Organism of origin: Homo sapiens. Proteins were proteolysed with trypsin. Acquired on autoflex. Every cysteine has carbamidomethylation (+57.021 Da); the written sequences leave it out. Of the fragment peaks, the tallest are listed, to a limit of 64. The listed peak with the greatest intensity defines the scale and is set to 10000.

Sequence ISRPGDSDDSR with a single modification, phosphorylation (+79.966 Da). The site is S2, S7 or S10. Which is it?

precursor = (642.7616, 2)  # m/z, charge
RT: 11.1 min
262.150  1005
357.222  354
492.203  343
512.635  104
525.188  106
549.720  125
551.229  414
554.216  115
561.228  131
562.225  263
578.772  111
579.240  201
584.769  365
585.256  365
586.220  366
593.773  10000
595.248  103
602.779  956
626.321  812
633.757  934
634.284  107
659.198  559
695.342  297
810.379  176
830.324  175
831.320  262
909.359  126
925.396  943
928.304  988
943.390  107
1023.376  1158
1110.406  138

The peptide is ISRPGDS(+79.97)DDSR, with the modification on S7. The signal assigned to y2 at 262.150, y4 at 492.203 and b9 at 1023.376 is compatible with S7 and not with S10. With the modification on S7 there is a fit to b6 at 626.321, y5 at 659.198 and y8 at 928.304; with it on S2 there is not.

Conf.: 99%
Labelled peaks: precursor-H3PO4 2+ 593.773, b9 1023.376, y2 262.150, y8 928.304, b9-H3PO4 925.396, precursor-H2O 2+ 633.757, b6 626.321, y5 659.198, y10 2+ 586.220, b3 357.222, y4 492.203, b7-H3PO4 695.342, b8-H3PO4 810.379, y8-H3PO4 830.324, b10 1110.406, y5-H3PO4 561.228